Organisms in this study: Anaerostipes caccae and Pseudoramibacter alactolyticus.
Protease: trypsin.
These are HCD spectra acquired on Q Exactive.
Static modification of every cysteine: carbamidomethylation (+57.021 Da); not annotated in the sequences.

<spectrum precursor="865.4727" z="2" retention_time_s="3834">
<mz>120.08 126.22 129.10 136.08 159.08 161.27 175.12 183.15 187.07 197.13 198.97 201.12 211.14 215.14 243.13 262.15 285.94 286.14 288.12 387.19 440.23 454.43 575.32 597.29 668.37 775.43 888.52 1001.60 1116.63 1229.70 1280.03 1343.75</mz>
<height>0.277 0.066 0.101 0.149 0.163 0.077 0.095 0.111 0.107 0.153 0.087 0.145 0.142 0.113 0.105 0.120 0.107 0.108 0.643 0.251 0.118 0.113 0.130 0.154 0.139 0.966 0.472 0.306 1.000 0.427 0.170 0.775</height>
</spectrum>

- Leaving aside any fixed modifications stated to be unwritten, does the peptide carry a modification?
  None.

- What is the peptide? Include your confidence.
  TGEVNLDLISLALESR (99%)

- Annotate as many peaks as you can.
  1116.63: y10
775.43: y7
1343.75: y12
288.12: b3
888.52: y8
1229.70: y11
1001.60: y9
387.19: b4
159.08: b2
597.29: b6-NH3
201.12: IS internal
575.32: y5
262.15: y2
215.14: LE-CO internal
286.14: GEV internal
187.07: GE internal
243.13: LE internal
175.12: y1